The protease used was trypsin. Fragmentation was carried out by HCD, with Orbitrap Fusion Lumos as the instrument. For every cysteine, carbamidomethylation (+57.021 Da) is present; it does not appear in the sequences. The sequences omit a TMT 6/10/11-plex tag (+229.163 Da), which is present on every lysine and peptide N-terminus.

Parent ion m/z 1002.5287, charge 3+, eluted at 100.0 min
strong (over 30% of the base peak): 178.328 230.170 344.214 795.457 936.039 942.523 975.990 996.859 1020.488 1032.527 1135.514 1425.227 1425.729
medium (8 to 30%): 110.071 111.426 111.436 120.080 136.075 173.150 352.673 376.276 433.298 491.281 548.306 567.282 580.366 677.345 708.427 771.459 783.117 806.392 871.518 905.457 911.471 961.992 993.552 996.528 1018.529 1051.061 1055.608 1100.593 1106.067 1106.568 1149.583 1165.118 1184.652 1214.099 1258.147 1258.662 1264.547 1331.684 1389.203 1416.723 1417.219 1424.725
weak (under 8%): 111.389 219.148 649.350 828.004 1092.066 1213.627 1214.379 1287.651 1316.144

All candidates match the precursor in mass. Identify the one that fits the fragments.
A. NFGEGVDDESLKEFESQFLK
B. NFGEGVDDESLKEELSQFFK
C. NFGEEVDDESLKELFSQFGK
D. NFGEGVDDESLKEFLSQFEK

Answer: C
Match counts for b and y ions: 8 for A, 8 for B, 32 for C and 8 for D.

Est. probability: 99%
Explained peaks: {"376.276": "y1", "433.298": "y2", "580.366": "y3", "708.427": "y4", "795.457": "y5", "942.523": "y6", "1055.608": "y7", "1184.652": "y8", "771.459": "y9++", "828.004": "y10++", "871.518": "y11++", "936.039": "y12++", "993.552": "y13++", "1051.061": "y14++", "1100.593": "y15++", "1165.118": "y16++", "1258.147": "y18++", "1331.684": "y19++", "344.214": "b1", "491.281": "b2", "548.306": "b3", "677.345": "b4", "806.392": "b5", "905.457": "b6", "1020.488": "b7", "1135.514": "b8", "1264.547": "b9", "911.471": "b12++", "975.990": "b13++", "1032.527": "b14++", "1106.067": "b15++", "1149.583": "b16++", "649.350": "a4", "996.528": "precursor-H2O+++", "996.859": "precursor-NH3+++", "120.080": "imm(F)", "230.170": "intact tag", "1106.568": "b15++ M+1"}